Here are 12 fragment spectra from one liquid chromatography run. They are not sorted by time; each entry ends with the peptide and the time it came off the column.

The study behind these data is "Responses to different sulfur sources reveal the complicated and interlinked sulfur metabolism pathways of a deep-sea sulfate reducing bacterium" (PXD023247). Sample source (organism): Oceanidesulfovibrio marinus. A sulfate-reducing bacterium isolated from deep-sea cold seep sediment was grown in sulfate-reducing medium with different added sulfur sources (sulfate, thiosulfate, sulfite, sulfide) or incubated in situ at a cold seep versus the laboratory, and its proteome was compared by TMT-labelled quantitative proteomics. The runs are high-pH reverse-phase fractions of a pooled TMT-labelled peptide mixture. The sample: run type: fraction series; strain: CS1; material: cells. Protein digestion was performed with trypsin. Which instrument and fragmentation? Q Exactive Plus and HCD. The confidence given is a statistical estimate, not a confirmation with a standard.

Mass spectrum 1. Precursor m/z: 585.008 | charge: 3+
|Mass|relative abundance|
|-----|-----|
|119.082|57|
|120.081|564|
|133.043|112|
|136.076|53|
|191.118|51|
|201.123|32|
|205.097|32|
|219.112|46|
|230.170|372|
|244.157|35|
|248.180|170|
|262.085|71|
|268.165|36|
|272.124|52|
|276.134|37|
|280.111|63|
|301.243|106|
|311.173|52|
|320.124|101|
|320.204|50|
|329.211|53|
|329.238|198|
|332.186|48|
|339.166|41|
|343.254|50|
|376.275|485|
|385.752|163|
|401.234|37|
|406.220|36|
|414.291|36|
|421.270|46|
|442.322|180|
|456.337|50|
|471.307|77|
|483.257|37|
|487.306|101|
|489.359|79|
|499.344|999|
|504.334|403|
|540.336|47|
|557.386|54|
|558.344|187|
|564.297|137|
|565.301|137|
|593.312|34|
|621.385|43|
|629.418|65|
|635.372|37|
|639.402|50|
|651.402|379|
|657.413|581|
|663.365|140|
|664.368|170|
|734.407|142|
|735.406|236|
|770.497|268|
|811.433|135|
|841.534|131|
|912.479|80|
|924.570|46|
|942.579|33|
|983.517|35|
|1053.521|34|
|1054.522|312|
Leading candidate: [TMT6plex]-ALGSVLATC[Carbamidomethyl]FQK[TMT6plex]
ID confidence: secure
Peak identities: imm(F) 120.081, imm(C(cam)) 133.043, tag ion 230.170, y2-NH3(2+) 244.157, internal TC[Carbamidomethyl] 262.085, internal FQ 276.134, y1 376.275, y4(2+) 406.220, b2 414.291, b3 471.307, y6-H2O(2+) 483.257, y2-NH3 487.306, y2 504.334, b4-H2O 540.336, b4 558.344, a5 629.418, b5-H2O 639.402, y3 651.402, b5 657.413, b6 770.497, y4 811.433, b7 841.534, y5 912.479, b8-H2O 924.570, b8 942.579, y6 983.517
Retention time: 47.3 min

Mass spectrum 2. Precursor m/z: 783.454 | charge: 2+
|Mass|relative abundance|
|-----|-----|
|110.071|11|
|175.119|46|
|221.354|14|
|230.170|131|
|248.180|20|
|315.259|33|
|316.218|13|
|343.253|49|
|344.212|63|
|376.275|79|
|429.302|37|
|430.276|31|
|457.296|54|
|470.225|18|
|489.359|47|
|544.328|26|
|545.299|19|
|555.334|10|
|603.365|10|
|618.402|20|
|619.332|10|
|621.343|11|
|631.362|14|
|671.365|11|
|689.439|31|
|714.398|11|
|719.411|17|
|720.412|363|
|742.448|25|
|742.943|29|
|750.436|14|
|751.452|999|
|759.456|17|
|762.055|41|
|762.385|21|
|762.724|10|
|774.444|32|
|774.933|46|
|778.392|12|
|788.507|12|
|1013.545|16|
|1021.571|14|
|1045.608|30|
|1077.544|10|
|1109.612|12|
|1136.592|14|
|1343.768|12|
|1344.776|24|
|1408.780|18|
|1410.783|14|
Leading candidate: [TMT6plex]-NISSM[Oxidation]VAELK[TMT6plex]
ID confidence: secure
Peak identities: tag ion 230.170, a1 316.218, b1 344.212, y1 376.275, a2 429.302, b2 457.296, y2 489.359, b3 544.328, a4 603.365, y3 618.402, b4 631.362, y4 689.439, b5-CH4SO 714.398, precursor-CH4SO(2+) 751.452, precursor-H2O(2+) 774.444, precursor-NH3(2+) 774.933, b5 778.392, y5 788.507, b8-CH4SO 1013.545, y8-CH4SO 1045.608, b8 1077.544, y8 1109.612
Retention time: 34.2 min

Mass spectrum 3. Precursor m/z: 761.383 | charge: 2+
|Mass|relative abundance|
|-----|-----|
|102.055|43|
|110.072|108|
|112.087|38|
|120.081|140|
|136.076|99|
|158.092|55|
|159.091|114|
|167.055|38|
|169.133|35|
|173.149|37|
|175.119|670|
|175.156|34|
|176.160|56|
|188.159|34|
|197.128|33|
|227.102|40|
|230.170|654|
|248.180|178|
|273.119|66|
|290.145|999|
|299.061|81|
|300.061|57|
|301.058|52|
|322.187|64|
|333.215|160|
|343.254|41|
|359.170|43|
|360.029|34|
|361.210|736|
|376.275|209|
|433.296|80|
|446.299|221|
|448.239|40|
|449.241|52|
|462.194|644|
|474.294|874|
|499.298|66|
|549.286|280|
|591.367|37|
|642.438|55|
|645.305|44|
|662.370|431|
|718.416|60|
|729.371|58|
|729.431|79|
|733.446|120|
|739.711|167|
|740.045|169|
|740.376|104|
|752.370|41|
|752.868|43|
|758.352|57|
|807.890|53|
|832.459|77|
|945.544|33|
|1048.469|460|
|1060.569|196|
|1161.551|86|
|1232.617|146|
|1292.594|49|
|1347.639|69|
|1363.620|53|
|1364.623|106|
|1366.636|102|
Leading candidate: [TMT6plex]-MIPFNLDGDDR
ID confidence: secure
Peak identities: imm(R-NH3) 112.087, imm(F) 120.081, y1-NH3 158.092, y1 175.119, tag ion 230.170, y2-NH3 273.119, y2 290.145, a1 333.215, internal PFN 359.170, b1 361.210, a2 446.299, y4 462.194, b2 474.294, b4 718.416, precursor-H2O(2+) 752.370, precursor-NH3(2+) 752.868, b5 832.459, b6 945.544, y9 1048.469, b7 1060.569, y10 1161.551, b9 1232.617, b10 1347.639
Retention time: 46.6 min

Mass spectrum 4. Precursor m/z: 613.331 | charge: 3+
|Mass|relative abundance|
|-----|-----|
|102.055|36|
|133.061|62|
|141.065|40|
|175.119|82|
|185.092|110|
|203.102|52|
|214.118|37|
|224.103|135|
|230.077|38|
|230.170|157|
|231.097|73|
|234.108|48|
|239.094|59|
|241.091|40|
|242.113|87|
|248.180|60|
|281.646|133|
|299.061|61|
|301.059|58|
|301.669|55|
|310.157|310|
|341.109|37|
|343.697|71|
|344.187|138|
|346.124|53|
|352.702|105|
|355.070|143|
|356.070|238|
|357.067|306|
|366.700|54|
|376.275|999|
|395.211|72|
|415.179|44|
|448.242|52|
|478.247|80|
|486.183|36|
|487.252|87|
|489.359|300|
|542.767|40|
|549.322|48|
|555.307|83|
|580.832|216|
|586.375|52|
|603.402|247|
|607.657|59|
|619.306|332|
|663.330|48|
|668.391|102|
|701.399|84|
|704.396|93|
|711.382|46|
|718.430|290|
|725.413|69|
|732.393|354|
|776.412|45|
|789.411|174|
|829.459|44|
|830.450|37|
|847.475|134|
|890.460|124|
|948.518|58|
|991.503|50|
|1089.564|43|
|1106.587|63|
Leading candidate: [TMT6plex]-AM[Oxidation]NGIGTTEDNLK[TMT6plex]
ID confidence: secure
Peak identities: imm(E) 102.055, internal TT-H2O 185.092, internal TT 203.102, internal DN 230.077, tag ion 230.170, internal TE 231.097, internal TED 346.124, y1 376.275, b2 448.242, y2 489.359, b4-CH4SO 555.307, y3-NH3 586.375, y3 603.402, precursor-NH3(3+) 607.657, b4 619.306, b5-CH4SO 668.391, y4-NH3 701.399, a5 704.396, y4 718.430, b6-CH4SO 725.413, b5 732.393, b6 789.411, y5-H2O 829.459, y5-NH3 830.450, y5 847.475, b7 890.460, y6 948.518, b8 991.503, y8-NH3 1089.564, y8 1106.587
Retention time: 25.0 min

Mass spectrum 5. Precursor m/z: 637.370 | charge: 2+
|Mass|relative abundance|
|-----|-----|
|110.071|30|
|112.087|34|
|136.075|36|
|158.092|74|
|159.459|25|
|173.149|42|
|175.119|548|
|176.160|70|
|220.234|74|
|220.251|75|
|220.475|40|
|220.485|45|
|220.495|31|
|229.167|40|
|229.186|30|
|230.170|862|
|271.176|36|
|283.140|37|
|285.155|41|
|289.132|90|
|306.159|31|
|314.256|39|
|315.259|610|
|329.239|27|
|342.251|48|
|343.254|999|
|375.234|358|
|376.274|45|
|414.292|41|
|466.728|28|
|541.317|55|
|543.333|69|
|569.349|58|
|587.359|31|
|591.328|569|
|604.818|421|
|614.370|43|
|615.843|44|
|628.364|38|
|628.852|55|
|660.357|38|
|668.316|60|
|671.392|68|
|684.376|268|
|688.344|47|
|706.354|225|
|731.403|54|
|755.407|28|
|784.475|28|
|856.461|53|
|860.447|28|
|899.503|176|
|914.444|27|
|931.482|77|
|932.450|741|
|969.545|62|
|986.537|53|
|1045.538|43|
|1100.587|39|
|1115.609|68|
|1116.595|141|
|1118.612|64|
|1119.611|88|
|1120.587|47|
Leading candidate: [TMT6plex]-LAEAGIDSIR
ID confidence: secure
Peak identities: imm(R-NH3) 112.087, y1-NH3 158.092, y1 175.119, tag ion 230.170, y2-NH3 271.176, a1 315.259, b1 343.254, y3 375.234, b2 414.292, b3 543.333, b4 614.370, precursor-H2O(2+) 628.364, precursor-NH3(2+) 628.852, b5 671.392, y7 731.403, b6 784.475, y8 860.447, b7 899.503, y9 931.482, b8 986.537
Retention time: 32.2 min

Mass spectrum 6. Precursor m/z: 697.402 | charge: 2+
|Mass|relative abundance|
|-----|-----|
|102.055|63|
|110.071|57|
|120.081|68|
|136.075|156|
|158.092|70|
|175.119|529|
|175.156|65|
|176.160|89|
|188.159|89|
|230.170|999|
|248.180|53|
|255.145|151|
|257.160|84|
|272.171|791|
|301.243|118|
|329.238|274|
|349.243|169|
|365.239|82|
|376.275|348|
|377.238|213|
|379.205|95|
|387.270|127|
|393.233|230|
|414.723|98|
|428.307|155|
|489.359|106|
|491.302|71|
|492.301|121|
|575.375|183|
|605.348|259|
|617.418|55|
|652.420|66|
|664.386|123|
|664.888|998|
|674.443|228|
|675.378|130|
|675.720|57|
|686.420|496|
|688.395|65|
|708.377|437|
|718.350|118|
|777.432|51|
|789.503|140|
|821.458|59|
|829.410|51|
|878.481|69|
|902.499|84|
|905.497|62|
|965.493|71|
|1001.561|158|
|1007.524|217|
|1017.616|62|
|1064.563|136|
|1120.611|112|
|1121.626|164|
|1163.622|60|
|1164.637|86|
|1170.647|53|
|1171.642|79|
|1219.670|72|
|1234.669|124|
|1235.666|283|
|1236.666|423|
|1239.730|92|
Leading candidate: [TMT6plex]-YVTDLGEIVR
ID confidence: secure
Peak identities: imm(E) 102.055, imm(Y) 136.075, y1-NH3 158.092, y1 175.119, tag ion 230.170, y2-NH3 257.160, a1 365.239, y3 387.270, b1 393.233, b2 492.301, y6 686.420, precursor-H2O(2+) 688.395, b4 708.377, b5 821.458, b6 878.481, y8 902.499, y9 1001.561, b7 1007.524, b8 1120.611, b9 1219.670
Apparently also in the isolation window: [TMT6plex]-FLDTAQLK[TMT6plex] (2+), giving y1 376.275, y2 489.359, b3 605.348, y3 617.418, b5 777.432, y5 789.503, b6 905.497, y7 1017.616
Retention time: 41.7 min

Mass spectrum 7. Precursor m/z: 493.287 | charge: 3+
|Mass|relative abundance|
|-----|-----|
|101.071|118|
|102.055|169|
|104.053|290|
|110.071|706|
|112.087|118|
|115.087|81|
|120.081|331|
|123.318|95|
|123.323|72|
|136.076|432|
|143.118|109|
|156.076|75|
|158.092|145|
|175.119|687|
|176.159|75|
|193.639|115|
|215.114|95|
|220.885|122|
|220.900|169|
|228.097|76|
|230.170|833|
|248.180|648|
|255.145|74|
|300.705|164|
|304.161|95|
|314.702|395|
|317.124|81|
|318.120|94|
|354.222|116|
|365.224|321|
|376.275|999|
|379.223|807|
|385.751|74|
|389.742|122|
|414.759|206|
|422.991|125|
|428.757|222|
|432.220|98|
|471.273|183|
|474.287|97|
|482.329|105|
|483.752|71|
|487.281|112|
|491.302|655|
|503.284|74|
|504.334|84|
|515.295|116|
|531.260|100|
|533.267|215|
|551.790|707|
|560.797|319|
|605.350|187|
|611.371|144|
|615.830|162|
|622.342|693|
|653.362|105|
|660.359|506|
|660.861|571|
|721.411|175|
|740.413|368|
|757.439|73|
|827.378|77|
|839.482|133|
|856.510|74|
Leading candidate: [TMT6plex]-RIEEVMDK[TMT6plex]
ID confidence: secure
Peak identities: imm(E) 102.055, imm(M) 104.053, imm(R-NH3) 112.087, b1(2+) 193.639, tag ion 230.170, b3(2+) 314.702, y1 376.275, b4(2+) 379.223, b5(2+) 428.757, b2-NH3 482.329, precursor-H2O(3+) 487.281, y2 491.302, b7(2+) 551.790, b3-NH3 611.371, y3 622.342, y4 721.411, b4-NH3 740.413, b4 757.439, b5-NH3 839.482, b5 856.510
Retention time: 25.4 min

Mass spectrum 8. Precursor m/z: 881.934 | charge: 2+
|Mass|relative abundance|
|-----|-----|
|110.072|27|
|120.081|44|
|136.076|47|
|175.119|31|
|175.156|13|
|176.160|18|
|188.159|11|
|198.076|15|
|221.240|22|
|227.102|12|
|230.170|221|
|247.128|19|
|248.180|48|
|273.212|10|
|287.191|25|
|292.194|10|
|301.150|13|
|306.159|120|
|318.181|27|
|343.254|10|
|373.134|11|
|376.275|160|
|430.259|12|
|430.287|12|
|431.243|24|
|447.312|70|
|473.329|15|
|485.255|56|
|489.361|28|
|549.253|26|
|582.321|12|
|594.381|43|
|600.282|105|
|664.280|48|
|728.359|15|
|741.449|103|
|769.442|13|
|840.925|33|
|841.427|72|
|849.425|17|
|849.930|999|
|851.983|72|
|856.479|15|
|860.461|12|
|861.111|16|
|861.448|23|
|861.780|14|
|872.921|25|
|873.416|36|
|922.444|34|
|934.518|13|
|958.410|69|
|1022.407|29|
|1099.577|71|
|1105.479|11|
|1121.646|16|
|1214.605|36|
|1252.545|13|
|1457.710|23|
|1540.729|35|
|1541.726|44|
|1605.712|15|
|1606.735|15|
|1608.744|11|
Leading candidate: [TMT6plex]-GM[Oxidation]DDGWDFFAK[TMT6plex]
ID confidence: secure
Peak identities: imm(F) 120.081, tag ion 230.170, b1 287.191, y1 376.275, y2-NH3 430.287, y2 447.312, b3-CH4SO 485.255, b3 549.253, y3 594.381, b4-CH4SO 600.282, b4 664.280, y4 741.449, precursor-CH4SO(2+) 849.930, y5 856.479, precursor-H2O(2+) 872.921, precursor-NH3(2+) 873.416, b7-CH4SO 958.410, b7 1022.407, y7 1099.577, b8-CH4SO 1105.479, y8 1214.605, b9-CH4SO 1252.545
Retention time: 48.6 min

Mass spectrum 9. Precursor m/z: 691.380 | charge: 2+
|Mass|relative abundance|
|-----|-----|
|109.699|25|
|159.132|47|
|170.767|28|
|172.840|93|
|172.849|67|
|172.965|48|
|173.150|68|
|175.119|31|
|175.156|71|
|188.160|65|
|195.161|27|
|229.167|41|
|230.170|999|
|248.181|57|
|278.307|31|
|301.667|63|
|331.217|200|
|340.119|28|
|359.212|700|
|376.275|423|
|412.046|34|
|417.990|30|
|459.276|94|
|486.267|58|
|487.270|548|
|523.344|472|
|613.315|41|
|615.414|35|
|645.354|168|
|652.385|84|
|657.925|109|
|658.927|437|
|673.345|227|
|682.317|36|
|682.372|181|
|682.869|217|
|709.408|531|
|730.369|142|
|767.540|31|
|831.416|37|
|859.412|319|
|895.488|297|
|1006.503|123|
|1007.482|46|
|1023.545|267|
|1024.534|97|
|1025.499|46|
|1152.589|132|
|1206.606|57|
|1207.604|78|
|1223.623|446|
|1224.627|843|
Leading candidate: [TMT6plex]-EQWGEFK[TMT6plex]
ID confidence: secure
Peak identities: tag ion 230.170, a1 331.217, b1 359.212, y1 376.275, a2 459.276, b2 487.270, y2 523.344, a3 645.354, y3 652.385, b3 673.345, precursor-H2O(2+) 682.372, precursor-NH3(2+) 682.869, y4 709.408, b4 730.369, a5 831.416, b5 859.412, y5 895.488, y6 1023.545
Retention time: 33.6 min

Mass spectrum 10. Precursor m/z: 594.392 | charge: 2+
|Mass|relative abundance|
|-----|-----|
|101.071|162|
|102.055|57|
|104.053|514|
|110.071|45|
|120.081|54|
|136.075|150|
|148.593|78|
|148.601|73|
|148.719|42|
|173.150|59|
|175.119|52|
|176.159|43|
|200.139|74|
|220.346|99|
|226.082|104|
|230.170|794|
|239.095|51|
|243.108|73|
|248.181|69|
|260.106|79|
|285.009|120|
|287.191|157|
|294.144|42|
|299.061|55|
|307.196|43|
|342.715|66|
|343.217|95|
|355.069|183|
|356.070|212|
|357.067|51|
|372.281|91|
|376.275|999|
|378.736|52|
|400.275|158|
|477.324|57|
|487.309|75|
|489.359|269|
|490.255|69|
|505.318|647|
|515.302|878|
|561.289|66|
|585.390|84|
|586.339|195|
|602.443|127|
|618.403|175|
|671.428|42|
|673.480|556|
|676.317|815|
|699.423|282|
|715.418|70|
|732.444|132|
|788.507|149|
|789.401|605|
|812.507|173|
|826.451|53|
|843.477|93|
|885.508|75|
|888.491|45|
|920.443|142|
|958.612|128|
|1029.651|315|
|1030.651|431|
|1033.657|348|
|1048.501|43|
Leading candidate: [TMT6plex]-GLDALLK[TMT6plex]
ID confidence: secure
Peak identities: tag ion 230.170, b1 287.191, a2 372.281, y1 376.275, b2 400.275, a3 487.309, y2 489.359, b3 515.302, precursor-H2O(2+) 585.390, b4 586.339, y3 602.443, a5 671.428, y4 673.480, b5 699.423, y5 788.507, b6 812.507
Retention time: 44.0 min

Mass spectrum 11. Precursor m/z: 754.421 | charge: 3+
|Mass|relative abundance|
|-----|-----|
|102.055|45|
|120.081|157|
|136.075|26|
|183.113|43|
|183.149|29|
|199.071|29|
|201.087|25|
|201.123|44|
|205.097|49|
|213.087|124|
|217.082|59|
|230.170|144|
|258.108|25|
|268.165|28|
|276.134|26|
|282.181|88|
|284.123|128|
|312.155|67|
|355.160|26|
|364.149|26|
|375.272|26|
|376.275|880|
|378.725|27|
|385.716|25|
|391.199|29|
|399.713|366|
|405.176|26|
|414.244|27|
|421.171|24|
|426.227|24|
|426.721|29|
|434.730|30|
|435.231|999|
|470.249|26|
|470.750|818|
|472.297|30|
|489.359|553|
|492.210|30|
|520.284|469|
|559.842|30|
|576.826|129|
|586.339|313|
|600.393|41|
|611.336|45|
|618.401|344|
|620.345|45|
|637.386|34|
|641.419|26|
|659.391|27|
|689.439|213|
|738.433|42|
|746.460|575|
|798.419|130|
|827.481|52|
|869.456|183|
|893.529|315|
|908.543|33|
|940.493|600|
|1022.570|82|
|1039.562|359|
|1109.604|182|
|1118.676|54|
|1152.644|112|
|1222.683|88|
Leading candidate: [TMT6plex]-ELNPDAAVISEFGAELK[TMT6plex]
ID confidence: secure
Peak identities: imm(E) 102.055, imm(F) 120.081, internal IS-H2O 183.113, internal SE-H2O 199.071, internal AE 201.087, internal IS 201.123, internal FG 205.097, internal PD 213.087, internal SE 217.082, tag ion 230.170, internal DAA 258.108, internal FGA 276.134, internal PDA 284.123, internal PDAA 355.160, internal SEF 364.149, y1 376.275, internal EFGA 405.176, internal SEFG 421.171, b2 472.297, y2 489.359, b3 586.339, y3-H2O 600.393, y3 618.401, y4 689.439, y5 746.460, b5 798.419, b6 869.456, y6 893.529, b7 940.493, y7 1022.570, b8 1039.562, y8 1109.604, b9 1152.644, y9 1222.683
Retention time: 54.5 min

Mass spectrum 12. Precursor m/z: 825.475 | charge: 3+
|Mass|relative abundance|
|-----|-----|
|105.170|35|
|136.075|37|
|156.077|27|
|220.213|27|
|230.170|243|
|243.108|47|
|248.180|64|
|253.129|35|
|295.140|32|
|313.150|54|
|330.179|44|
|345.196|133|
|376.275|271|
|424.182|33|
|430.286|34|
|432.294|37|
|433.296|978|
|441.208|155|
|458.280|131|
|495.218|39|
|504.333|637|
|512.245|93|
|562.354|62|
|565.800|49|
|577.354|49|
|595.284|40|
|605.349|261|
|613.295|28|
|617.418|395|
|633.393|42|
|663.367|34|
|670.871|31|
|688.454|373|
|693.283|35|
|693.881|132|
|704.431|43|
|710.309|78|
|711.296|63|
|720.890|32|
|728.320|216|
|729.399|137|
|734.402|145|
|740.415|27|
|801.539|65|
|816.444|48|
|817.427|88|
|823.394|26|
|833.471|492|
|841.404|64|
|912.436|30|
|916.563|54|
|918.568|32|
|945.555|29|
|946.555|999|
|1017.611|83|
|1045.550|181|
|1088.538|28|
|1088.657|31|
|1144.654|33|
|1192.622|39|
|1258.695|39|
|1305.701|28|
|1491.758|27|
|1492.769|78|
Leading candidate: [TMT6plex]-FTQGAVLPTNQATDIAIAGK[TMT6plex]
ID confidence: secure
Peak identities: tag ion 230.170, internal NQ 243.108, internal PTN-H2O 295.140, internal PTN 313.150, y1 376.275, y2 433.296, internal PTNQ 441.208, y3 504.333, internal PTNQA 512.245, internal PTNQAT 613.295, y4 617.418, b4 663.367, y5 688.454, b5 734.402, y6 801.539, b6-NH3 816.444, b6 833.471, y7 916.563, b7 946.555, y8 1017.611, y9 1088.657, b9 1144.654, b10 1258.695
Apparently also in the isolation window: [TMT6plex]-DLFPDEAAWK[TMT6plex] (2+), giving b2 458.280, y2 562.354, b3 605.349, y3 633.393, y4 704.431, b5 817.427, y7 1045.550, b8 1088.538, y8 1192.622, y9 1305.701
Retention time: 47.2 min